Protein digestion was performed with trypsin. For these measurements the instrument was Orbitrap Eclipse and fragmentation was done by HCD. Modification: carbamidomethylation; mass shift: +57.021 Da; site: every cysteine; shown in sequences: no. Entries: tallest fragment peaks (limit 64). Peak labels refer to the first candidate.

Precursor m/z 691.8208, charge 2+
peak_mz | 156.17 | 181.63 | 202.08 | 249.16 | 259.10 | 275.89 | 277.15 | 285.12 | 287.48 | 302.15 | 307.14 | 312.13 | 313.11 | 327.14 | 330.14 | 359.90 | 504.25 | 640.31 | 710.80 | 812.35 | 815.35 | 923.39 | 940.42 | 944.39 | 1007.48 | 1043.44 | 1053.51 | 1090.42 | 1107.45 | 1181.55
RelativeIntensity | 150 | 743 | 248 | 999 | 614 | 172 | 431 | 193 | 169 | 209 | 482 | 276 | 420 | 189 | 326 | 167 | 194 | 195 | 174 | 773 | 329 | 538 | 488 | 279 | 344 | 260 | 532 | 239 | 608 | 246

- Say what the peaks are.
  307.14 (y2 +CK) | 640.31 (y5 +SFV) | 812.35 (y7 +GD) | 940.42 (y8 +Q) | 1053.51 (y9 +I) | 1181.55 (y11 +GA) | 202.08 (b2 +SN) | 259.10 (b3 +G) | 330.14 (b4 +A) | 923.39 (y8-NH3) | 312.13 (b4-H2O) | 313.11 (b4-NH3)

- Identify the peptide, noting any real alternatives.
  SNGAIQGDSFVCK [99%]

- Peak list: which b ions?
  b2, b3 and b4.

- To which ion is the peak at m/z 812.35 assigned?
  Identity of m/z 812.35: y7 - the last 7 residues (GDSFVCK), charge 1+.

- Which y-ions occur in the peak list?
  y2, y5, y7, y8, y9 and y11.

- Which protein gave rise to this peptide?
  Cell wall protein ECM33 (ECM33, P38248), residues 339 to 351.